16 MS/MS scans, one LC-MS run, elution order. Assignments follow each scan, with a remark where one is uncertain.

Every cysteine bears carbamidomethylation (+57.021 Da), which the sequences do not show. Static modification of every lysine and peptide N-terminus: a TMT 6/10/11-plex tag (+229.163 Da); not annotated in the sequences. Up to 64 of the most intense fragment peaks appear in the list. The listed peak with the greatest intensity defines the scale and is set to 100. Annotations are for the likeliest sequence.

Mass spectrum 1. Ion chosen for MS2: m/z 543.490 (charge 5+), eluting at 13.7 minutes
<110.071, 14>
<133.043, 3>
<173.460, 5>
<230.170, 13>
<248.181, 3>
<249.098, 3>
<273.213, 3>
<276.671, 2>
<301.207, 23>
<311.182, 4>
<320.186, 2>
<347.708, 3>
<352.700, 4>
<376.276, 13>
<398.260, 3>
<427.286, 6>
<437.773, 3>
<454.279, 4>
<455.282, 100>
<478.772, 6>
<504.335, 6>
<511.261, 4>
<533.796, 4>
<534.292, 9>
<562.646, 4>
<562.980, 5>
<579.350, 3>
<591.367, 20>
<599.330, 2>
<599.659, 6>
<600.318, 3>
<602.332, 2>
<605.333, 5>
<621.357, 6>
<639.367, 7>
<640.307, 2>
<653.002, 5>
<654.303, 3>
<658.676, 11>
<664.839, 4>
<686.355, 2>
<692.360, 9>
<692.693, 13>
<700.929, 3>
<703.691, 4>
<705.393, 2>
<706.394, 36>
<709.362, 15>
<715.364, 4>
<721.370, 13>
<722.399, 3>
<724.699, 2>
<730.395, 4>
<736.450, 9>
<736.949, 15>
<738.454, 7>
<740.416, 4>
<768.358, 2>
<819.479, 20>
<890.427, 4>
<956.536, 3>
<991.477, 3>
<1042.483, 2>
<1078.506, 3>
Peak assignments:
  455.282 b3
  706.394 y4
  301.207 b1
  819.479 y5
  591.367 y3
  110.071 immonium H
  721.370 y14+++
  692.693 y13+++ 13C
  376.276 y1
  230.170 tag ion
  658.676 y12+++
  534.292 y7-NH3++
  692.360 y13+++
  639.367 b5
  478.772 y6++
  427.286 a3
  504.335 y2
  621.357 b5-H2O
  562.980 y10+++ 13C
  605.333 y11+++
  533.796 y7-H2O++
  562.646 y10+++
  664.839 y9++
  730.395 QKEN[Deamidated] internal
  740.416 b6
  956.536 y6
  133.043 immonium C(cam)
  398.260 b2
  273.213 a1
  600.318 y8++
  722.399 b6-H2O
  602.332 KEN[Deamidated] internal
Top hit: APGPSTCQKEN[Deamidated]QHLDSQK - more likely than not; alternatively APGPSTCQKENQ[Deamidated]HLDSQK - less likely
Too few site-determining ions to place the modification firmly.

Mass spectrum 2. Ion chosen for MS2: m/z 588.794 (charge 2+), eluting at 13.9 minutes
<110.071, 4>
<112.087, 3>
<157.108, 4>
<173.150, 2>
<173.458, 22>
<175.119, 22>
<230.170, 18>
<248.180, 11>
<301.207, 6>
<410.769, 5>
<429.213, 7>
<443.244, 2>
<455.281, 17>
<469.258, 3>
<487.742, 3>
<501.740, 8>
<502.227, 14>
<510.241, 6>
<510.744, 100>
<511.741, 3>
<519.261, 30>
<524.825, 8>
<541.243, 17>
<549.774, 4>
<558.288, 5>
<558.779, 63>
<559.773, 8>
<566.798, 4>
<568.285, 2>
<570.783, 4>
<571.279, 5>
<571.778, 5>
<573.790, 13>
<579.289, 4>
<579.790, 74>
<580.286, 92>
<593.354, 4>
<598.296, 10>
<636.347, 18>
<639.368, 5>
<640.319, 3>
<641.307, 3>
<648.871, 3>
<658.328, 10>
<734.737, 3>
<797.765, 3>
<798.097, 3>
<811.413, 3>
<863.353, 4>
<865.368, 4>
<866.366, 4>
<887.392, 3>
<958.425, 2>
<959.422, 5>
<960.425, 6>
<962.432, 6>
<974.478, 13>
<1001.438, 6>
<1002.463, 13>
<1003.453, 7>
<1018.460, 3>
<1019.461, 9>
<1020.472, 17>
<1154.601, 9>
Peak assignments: nothing assigned
Top hit: no reliable match

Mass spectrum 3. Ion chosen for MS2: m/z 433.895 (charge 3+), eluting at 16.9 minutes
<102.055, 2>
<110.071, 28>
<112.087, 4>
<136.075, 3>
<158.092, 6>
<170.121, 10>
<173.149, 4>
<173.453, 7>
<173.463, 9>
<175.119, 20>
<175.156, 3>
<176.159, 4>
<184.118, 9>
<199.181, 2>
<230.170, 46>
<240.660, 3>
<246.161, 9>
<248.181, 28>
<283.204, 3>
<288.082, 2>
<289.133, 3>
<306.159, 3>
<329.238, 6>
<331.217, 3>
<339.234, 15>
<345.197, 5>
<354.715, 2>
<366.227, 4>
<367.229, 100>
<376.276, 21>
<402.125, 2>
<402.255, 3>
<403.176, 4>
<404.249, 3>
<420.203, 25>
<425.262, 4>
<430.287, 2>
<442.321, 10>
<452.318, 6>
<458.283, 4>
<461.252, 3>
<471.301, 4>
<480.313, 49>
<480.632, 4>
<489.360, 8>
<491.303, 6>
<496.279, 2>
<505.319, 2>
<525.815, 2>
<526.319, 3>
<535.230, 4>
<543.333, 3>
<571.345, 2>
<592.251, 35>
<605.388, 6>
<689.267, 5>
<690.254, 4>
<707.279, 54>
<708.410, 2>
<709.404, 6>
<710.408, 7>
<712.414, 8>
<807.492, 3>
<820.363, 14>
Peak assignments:
  367.229 b1
  707.279 y6
  480.313 b2
  230.170 tag ion
  592.251 y5
  110.071 immonium H
  420.203 y3
  175.119 y1
  339.234 a1
  820.363 y7
  184.118 b1++
  452.318 a2
  158.092 y1-NH3
  689.267 y6-H2O
  403.176 y3-NH3
  535.230 y4
  112.087 immonium R-NH3
  690.254 y6-NH3
  306.159 y2
  289.133 y2-NH3
  240.660 b2++
  288.082 N[Deamidated]GD internal
  354.715 b4++
  402.125 N[Deamidated]GDN internal
Top hit: HLLN[Deamidated]GDNMR - almost certain
Backbone bonds with an ion: 8 of 8

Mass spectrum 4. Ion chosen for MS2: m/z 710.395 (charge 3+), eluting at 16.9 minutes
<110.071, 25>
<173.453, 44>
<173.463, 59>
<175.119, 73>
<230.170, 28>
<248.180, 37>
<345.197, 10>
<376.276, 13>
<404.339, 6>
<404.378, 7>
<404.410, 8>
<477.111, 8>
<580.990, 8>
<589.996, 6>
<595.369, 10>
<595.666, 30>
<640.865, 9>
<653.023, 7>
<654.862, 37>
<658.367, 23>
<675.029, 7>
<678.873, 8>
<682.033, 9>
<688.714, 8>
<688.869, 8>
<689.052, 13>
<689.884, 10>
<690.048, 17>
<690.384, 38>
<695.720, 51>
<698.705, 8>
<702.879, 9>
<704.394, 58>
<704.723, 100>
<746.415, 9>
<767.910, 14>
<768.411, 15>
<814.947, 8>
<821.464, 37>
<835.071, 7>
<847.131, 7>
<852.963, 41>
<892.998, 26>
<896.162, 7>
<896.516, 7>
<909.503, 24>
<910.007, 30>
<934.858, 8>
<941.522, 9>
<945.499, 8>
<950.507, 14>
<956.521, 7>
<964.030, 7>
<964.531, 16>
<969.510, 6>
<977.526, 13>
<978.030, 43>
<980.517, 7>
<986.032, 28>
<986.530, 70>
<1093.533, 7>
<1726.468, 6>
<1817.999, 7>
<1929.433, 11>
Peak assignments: nothing assigned
Top hit: unassigned

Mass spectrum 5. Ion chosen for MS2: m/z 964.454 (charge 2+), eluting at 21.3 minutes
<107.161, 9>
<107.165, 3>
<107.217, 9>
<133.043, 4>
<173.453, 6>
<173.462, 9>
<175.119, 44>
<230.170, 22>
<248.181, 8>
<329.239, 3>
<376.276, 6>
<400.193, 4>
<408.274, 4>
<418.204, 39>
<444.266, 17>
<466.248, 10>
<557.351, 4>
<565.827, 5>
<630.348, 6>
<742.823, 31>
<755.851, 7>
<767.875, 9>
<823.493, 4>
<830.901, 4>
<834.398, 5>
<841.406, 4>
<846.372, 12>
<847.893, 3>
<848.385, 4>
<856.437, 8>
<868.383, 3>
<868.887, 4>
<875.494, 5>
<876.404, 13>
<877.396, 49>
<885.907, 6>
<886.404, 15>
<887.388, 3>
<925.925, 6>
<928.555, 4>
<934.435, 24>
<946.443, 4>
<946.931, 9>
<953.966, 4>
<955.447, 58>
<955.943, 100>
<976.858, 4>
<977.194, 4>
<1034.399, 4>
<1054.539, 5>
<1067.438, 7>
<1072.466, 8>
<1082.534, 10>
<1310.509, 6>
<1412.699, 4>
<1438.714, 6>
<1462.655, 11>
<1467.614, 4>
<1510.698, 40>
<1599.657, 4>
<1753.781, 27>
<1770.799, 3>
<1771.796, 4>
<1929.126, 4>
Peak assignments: nothing assigned
Top hit: none found

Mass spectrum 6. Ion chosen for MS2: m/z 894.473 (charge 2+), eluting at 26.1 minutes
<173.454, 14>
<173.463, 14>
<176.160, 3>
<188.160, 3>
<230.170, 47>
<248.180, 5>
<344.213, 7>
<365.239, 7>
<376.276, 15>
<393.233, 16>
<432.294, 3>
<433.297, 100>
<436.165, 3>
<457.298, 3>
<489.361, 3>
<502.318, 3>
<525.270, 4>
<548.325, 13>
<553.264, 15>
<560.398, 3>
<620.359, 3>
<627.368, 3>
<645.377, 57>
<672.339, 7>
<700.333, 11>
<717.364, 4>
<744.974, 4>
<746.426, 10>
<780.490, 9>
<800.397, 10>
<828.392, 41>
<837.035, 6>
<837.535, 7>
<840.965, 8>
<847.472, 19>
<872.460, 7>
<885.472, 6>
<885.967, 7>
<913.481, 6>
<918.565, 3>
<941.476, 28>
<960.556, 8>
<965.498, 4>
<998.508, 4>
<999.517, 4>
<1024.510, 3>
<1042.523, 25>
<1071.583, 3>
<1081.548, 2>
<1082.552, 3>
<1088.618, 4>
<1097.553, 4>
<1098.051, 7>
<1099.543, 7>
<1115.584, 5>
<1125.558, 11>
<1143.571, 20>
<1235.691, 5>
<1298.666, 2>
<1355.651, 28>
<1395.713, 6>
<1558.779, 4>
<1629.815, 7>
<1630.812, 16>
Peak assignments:
  433.297 y2
  645.377 y4
  230.170 tag ion
  828.392 b4
  1355.651 b9
  941.476 b5
  1042.523 b6
  1143.571 b7
  847.472 y6
  393.233 b1
  553.264 b2
  376.276 y1
  548.325 y3
  1125.558 b7-H2O
  700.333 b3
  746.426 y5
  800.397 a4
  960.556 y7
  885.967 precursor-NH3++
  672.339 a3
  365.239 a1
  913.481 a5
  1395.713 y10
  885.472 precursor-H2O++
  1235.691 y9
  1115.584 a7
  1088.618 y8
  525.270 a2
  1024.510 b6-H2O
  436.165 CFQ internal
  627.368 y4-H2O
  1071.583 y8-NH3
Top hit: YCFQITTPN[Deamidated]GK - almost certain
Backbone bonds with an ion: 10 of 10

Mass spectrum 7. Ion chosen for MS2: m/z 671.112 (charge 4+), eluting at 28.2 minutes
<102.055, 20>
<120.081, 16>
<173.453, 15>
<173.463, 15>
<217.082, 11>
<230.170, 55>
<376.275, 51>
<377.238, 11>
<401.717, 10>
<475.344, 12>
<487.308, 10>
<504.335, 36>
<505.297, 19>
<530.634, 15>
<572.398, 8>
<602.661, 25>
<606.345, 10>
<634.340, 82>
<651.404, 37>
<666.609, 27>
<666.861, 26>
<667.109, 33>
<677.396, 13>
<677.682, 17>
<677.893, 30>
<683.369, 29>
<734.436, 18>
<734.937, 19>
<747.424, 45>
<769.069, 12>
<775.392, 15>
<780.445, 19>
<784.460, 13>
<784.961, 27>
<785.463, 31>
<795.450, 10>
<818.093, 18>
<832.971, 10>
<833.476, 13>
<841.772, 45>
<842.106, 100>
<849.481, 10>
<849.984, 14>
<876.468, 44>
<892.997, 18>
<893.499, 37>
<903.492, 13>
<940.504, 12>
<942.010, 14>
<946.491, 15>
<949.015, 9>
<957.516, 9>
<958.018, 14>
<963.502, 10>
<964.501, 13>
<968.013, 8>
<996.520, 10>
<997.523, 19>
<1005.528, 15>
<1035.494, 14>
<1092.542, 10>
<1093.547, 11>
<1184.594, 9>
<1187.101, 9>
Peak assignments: nothing assigned
Top hit: no peptide assigned

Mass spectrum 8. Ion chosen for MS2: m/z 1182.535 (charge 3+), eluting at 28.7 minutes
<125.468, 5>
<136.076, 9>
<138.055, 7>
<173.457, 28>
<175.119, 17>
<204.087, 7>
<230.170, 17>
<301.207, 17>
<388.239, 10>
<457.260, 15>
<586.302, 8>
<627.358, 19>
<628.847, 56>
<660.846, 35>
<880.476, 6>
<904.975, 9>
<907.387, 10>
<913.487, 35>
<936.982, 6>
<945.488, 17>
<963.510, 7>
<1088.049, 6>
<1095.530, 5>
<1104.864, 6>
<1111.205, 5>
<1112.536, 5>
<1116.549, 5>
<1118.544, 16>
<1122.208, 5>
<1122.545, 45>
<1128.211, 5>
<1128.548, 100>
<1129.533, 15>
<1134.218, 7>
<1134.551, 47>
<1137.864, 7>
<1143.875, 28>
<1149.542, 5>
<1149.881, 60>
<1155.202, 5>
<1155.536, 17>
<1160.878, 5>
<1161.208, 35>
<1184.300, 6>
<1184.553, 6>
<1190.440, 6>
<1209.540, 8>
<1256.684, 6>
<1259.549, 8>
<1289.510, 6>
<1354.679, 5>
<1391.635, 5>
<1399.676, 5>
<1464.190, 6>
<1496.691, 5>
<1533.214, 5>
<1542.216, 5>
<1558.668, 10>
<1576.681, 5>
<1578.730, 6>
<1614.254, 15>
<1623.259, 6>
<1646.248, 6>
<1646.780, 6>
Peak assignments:
  1149.881 precursor-H3PO4+++
  628.847 y10-CH4SO++
  660.846 y10++
  1161.208 precursor-CH4SO+++
  913.487 y15-CH4SO++
  627.358 y5
  175.119 y1
  945.488 y15++
  230.170 tag ion
  301.207 b1
  457.260 b3-H3PO4
  388.239 b2
  1558.668 b12-H3PO4
  136.076 immonium Y
  586.302 b4-H3PO4
  1209.540 b9-H3PO4
  1190.440 b8-H2O
  1256.684 y10-CH4SO
  936.982 y15-NH3++
  1289.510 b9-H2O
  880.476 y7-NH3
Top hit: ASS[Phospho]ENCYSVYADQVNIDYLM[Oxidation]NRPQNLR - highly likely
Backbone bonds with an ion: 6 of 26

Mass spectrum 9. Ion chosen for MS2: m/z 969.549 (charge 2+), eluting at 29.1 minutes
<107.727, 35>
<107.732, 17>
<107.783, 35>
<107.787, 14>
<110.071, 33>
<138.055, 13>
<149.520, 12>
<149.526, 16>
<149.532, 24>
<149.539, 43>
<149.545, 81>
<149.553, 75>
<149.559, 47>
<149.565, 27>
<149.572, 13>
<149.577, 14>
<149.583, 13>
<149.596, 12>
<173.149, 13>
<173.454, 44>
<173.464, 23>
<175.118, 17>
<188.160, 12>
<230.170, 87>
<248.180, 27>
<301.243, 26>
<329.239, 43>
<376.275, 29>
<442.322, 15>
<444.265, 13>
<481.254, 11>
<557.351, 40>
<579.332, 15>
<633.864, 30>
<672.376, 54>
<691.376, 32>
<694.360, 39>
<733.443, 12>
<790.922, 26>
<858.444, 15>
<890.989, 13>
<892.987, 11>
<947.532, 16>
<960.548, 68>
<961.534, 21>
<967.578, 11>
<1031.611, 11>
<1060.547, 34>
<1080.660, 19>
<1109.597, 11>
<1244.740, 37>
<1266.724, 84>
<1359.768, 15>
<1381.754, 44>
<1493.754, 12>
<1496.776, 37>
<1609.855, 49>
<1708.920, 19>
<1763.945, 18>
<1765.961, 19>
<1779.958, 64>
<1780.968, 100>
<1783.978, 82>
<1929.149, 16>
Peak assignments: nothing assigned
Top hit: unidentified

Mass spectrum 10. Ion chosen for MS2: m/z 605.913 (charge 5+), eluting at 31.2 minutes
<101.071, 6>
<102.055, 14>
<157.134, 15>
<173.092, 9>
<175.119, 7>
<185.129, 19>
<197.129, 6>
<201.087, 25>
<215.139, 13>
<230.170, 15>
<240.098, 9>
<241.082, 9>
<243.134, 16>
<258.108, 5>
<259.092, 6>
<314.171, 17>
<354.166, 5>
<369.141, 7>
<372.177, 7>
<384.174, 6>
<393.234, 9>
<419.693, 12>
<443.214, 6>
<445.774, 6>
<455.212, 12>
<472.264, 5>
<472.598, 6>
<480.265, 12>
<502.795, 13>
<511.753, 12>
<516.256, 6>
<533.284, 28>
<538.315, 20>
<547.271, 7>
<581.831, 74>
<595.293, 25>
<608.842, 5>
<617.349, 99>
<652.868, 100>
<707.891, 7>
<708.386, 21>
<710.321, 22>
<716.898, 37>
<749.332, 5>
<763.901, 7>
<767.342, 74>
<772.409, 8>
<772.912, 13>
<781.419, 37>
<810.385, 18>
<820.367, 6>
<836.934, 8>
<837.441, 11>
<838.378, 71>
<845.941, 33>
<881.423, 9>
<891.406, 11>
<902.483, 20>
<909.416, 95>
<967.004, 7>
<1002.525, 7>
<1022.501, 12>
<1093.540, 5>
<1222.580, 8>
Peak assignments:
  652.868 y10++
  617.349 y9++
  909.416 b7
  581.831 y8++
  767.342 b5
  838.378 b6
  716.898 y11++
  781.419 y12++
  845.941 y13++
  533.284 y4
  201.087 AE internal
  595.293 b3
  710.321 b4
  708.386 y11-NH3++
  902.483 y14++
  538.315 y7++
  185.129 AL internal
  810.385 a6
  314.171 LAE internal
  243.134 EL internal
  230.170 tag ion
  157.134 AL-CO internal
  102.055 immonium E
  215.139 EL-CO internal
  772.912 y12-NH3++
  502.795 y6++
  480.265 b2
  1022.501 b8
  891.406 b7-H2O
  837.441 y13-H2O++ 13C
  173.092 AE-CO internal
  393.234 b1
  881.423 a7
  240.098 EQ-H2O internal
  241.082 EE-H2O internal
  836.934 y13-H2O++
  1222.580 b10
  772.409 y12-H2O++
  372.177 ELE internal
  175.119 y1
  967.004 y15++
  1002.525 y16++
  707.891 y11-H2O++
  820.367 b6-H2O
  516.256 y4-NH3
  259.092 EE internal
  445.774 y5++
  101.071 immonium Q
  443.214 AELE internal
  749.332 b5-H2O
  258.108 EQ internal
  1093.540 b9
  354.166 ELE-H2O internal
  608.842 y9-NH3++
Top hit: YSN[Deamidated]DGAALAELEEQAASANKPNFR - almost certain
Backbone bonds with an ion: 21 of 23

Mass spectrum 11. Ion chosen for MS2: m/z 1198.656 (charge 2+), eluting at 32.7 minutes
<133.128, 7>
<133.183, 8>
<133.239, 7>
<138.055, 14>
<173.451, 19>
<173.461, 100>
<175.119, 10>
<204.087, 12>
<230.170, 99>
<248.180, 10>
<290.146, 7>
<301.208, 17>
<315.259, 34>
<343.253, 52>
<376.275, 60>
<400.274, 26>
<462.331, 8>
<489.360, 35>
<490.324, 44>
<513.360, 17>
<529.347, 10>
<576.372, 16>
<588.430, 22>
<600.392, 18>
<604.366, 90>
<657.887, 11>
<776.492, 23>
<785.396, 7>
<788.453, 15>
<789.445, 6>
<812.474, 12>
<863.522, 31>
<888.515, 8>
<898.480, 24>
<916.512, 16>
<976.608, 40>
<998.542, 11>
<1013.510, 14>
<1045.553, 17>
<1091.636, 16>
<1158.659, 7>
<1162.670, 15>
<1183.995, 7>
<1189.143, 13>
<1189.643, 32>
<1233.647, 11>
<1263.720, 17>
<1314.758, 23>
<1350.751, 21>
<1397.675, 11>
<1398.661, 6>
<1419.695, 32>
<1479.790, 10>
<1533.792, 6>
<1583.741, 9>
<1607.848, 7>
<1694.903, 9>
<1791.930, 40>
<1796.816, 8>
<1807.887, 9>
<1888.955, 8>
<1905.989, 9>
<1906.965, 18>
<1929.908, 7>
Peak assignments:
  230.170 tag ion
  604.366 b3
  376.275 y1
  343.253 b1
  490.324 b2
  1791.930 y15
  976.608 y7
  489.360 y2
  315.259 a1
  1189.643 precursor-NH3++
  1419.695 b11
  863.522 y6
  776.492 y5
  588.430 y3
  1350.751 y11
  1906.965 b16
  1045.553 b7
  1263.720 y10
  1091.636 y8
  576.372 a3
  916.512 b6
  1162.670 y9
  788.453 b5
  1189.143 precursor-H2O++
  1233.647 b9
  1479.790 y12
  1905.989 y16
  1807.887 b15
  1694.903 y14
  888.515 a6
  1888.955 b16-H2O
  462.331 a2
  1607.848 y13
Top hit: IFNPSQESTADLSGMVLK with an M+1 precursor - almost certain
Backbone bonds with an ion: 16 of 17

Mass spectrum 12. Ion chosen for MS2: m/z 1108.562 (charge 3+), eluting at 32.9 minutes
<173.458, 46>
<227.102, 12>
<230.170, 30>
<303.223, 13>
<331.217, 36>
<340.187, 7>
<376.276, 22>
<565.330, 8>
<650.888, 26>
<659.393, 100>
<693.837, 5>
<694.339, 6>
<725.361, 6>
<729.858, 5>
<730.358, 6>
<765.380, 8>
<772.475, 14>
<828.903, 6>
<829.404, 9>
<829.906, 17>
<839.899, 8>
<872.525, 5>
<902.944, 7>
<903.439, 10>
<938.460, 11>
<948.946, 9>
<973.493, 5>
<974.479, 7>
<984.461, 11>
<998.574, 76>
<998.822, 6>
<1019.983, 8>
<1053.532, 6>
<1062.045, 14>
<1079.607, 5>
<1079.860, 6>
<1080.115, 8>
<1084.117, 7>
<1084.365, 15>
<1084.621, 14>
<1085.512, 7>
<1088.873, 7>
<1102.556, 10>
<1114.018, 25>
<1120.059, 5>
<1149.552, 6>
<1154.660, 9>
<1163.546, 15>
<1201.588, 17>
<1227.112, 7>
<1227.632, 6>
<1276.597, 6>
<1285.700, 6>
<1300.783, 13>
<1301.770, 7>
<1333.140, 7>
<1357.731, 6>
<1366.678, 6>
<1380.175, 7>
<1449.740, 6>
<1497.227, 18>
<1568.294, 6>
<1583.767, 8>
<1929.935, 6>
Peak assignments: nothing assigned
Top hit: unknown

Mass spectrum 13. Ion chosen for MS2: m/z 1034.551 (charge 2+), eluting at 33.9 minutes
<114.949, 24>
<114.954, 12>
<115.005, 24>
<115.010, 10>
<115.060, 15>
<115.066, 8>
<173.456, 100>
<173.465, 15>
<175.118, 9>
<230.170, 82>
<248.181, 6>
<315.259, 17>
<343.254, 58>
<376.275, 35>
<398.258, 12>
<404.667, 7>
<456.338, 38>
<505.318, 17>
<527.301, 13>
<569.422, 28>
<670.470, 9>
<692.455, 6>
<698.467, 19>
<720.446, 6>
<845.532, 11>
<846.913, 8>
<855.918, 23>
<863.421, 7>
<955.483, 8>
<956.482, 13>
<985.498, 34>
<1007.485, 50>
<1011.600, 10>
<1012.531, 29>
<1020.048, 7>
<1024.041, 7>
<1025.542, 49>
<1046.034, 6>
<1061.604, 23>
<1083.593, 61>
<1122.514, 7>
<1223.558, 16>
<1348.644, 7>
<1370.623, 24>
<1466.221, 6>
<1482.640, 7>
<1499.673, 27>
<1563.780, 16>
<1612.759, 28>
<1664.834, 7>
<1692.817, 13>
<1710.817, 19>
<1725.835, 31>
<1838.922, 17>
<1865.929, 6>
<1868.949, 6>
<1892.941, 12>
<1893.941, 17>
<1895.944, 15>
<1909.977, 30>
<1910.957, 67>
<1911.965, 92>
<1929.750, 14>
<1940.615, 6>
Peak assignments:
  230.170 tag ion
  1083.593 b7
  343.254 b1
  1025.542 precursor-H2O++
  456.338 b2
  376.275 y1
  985.498 y6
  1725.835 y12
  569.422 b3
  1612.759 y11
  1499.673 y10
  1370.623 y9
  698.467 b4
  505.318 y2
  315.259 a1
  1563.780 b11
  1223.558 y8
  1692.817 b12
  845.532 b5
  670.470 a4
  863.421 y12++
  1482.640 y10-NH3
  1122.514 y7
Top hit: LLLEFTDTSYEEK and a sodium ion in place of a proton (+21.982 Da), position not fixed by the fragments - highly likely

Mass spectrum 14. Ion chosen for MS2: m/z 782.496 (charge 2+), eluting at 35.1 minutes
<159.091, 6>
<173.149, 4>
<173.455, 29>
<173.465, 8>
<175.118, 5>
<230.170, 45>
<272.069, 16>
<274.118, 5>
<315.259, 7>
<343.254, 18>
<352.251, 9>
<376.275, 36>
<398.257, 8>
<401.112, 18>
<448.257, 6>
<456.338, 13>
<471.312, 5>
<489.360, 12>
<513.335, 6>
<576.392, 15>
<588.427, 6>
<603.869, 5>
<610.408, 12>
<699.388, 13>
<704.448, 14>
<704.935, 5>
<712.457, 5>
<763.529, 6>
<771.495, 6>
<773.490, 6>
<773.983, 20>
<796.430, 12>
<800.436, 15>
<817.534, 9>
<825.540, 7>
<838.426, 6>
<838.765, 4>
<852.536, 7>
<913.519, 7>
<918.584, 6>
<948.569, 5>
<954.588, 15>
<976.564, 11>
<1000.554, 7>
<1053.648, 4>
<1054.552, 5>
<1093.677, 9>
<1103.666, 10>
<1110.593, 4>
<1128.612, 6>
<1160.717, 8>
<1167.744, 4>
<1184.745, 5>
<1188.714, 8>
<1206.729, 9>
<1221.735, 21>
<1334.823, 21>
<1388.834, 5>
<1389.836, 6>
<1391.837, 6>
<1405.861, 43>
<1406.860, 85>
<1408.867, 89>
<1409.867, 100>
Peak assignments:
  230.170 tag ion
  376.275 y1
  1221.735 y8
  773.983 precursor-NH3++
  343.254 b1
  489.360 y2
  976.564 b6
  1093.677 y7
  1188.714 b8
  1160.717 a8
  852.536 y5
  825.540 b5
  315.259 a1
  588.427 y3
  773.490 precursor-H2O++
  948.569 a6
  471.312 b2
  712.457 b4
Top hit: LQQLIEVLK with a sodium ion in place of a proton (+21.982 Da) (unlocalised) - highly likely

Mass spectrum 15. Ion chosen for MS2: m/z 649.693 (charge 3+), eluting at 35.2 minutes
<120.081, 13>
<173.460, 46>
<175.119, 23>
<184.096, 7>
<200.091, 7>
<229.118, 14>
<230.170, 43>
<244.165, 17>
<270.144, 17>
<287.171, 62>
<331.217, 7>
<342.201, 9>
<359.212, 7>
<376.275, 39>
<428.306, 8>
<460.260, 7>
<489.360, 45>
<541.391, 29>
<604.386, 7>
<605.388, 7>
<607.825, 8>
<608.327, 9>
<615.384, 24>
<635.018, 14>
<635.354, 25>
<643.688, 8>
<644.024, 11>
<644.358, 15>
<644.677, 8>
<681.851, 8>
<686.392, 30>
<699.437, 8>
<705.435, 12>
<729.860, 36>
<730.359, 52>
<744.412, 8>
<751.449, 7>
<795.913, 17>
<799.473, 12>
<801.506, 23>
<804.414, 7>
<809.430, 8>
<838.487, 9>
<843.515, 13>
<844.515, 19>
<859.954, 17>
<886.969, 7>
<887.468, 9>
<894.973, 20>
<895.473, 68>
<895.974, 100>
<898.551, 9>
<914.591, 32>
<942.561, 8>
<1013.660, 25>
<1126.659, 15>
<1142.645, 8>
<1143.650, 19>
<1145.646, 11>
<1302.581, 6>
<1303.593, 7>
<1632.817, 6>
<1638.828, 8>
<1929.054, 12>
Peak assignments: nothing assigned
Top hit: no confident match

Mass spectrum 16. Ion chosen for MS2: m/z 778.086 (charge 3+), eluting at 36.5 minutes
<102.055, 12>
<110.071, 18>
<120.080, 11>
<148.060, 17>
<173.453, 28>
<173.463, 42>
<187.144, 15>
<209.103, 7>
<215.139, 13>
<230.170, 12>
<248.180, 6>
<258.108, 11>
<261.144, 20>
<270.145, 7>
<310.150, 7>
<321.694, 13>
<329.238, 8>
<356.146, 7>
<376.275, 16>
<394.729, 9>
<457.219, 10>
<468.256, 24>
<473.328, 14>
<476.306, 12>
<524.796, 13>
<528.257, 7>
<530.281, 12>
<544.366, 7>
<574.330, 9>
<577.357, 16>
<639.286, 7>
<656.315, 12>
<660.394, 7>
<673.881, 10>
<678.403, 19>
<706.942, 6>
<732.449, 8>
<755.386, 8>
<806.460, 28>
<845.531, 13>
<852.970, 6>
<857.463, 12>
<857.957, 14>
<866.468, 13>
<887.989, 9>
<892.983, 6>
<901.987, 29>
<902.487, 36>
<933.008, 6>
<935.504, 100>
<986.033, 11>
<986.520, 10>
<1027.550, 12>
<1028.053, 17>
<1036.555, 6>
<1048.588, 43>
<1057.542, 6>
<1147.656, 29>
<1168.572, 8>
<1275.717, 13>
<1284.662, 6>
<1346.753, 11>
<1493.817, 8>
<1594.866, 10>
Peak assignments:
  935.504 b6
  1048.588 b7
  902.487 b14++ 13C
  1147.656 b8
  901.987 b14++
  806.460 b5
  261.144 y2
  678.403 b4
  110.071 immonium H
  148.060 y1
  1028.053 b17-H2O++ 13C
  577.357 b3
  187.144 TL-CO internal
  857.957 b13-NH3++
  1275.717 b9
  866.468 b13++
  215.139 TL internal
  102.055 immonium E
  530.281 y5
  1027.550 b17-H2O++
  230.170 tag ion
  857.463 b13-H2O++
  476.306 b2
  258.108 QE internal
  986.033 b16++
  1346.753 b10
  120.080 immonium F
  1594.866 b12
  457.219 AFTH internal
  1168.572 y11-NH3
  329.238 b1
  755.386 y14-NH3++
  1493.817 b11
  310.150 THA internal
  660.394 b4-H2O
  209.103 HA internal
  270.145 PAT internal
  1057.542 y10
  892.983 b14-H2O++
  1036.555 b17++
  1284.662 y12
Top hit: VFTTQELVQAFTHAPATLE - almost certain
Backbone bonds with an ion: 17 of 18

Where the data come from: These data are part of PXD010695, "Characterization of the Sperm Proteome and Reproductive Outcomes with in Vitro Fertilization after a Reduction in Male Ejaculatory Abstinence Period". Sample origin: Homo sapiens. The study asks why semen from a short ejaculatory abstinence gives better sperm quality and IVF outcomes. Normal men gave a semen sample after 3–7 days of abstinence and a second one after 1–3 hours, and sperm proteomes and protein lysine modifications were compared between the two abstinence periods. Experimental condition: material: sperm from semen; clinical group: normal. Proteolysis was carried out with trypsin. Instrument used: Orbitrap Fusion. Fragmentation used: HCD.